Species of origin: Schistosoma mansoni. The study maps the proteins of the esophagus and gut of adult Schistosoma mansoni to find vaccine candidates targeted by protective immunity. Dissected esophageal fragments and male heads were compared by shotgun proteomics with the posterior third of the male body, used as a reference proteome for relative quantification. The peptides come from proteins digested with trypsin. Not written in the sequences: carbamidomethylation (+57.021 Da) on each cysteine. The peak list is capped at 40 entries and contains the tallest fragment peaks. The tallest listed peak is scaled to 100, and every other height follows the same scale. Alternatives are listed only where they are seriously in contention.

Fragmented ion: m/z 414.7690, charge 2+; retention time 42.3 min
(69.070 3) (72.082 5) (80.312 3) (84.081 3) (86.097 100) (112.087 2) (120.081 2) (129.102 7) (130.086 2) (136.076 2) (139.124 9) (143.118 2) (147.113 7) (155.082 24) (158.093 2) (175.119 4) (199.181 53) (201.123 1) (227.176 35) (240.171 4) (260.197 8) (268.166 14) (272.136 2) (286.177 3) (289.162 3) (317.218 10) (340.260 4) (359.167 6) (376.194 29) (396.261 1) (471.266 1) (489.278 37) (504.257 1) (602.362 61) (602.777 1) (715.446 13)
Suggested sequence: ILLISGGR
Confidence: 0.99
Modifications: none
Intensity explained: 76%
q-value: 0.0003
Protein: Disulfide oxidoreductase, putative (A0A3Q0KMX7)
Protein positions: 252-259
Species: Schistosoma mansoni
Residues the ladder does not order: none
Marked peaks: Imm-L/I (86.10) | y6 (602.36) | a2 (199.18) | y5 (489.28) | b2 (227.18) | y4 (376.19) | y7 (715.45) | y4-NH3 (359.17) | b3 (340.26) | y1 (175.12) | y3 (289.16) | y1-NH3 (158.09) | Imm-R-NH3 (112.09) | y3-NH3 (272.14) | int(IS) (201.12) | y5-H2O (471.27)